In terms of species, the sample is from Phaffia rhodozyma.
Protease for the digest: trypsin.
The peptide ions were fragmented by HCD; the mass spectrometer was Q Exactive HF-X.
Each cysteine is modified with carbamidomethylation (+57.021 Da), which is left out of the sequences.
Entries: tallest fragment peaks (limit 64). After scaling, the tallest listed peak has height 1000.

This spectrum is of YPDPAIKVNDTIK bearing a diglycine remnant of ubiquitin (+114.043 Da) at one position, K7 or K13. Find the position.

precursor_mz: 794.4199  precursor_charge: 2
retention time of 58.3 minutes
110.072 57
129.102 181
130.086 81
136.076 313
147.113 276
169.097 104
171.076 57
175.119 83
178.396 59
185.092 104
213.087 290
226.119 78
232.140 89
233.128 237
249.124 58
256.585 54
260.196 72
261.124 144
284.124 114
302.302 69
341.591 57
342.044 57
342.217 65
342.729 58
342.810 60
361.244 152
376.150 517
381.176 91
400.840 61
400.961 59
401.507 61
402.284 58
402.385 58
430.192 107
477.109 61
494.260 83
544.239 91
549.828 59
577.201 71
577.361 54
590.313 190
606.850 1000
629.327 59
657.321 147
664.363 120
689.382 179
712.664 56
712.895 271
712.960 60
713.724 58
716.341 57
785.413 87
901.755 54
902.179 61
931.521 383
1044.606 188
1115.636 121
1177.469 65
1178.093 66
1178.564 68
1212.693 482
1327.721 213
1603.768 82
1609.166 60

The fragment evidence, y(1) at 147.113, y(3) at 361.244 and y(6) at 689.382, agrees with K7 but not with K13. So it is K7: YPDPAIK[+114.0429]VNDTIK.

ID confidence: 99%
Labelled peaks: y(1)-H2O (129.102), y(1)-NH3 (130.086), imm(Y) (136.076), y(1) (147.113), internal-PA (169.097), internal-PD-CO (185.092), internal-PD (213.087), a(2) (233.128), y(2) (260.196), b(2) (261.124), internal-DPA (284.124), y(3) (361.244), b(3) (376.150), internal-PDPA (381.176), internal-VNDT (430.192), internal-PDPAI (494.260), b(5) (544.239), y(5) (590.313), y(10)^2 (606.850), a(6) (629.327), b(6) (657.321), y(11)^2 (664.363), y(6) (689.382), y(12)^2 (712.895), parent-H2O^2 (785.413), y(7) (931.521), y(8) (1044.606), y(9) (1115.636), y(10) (1212.693), y(11) (1327.721)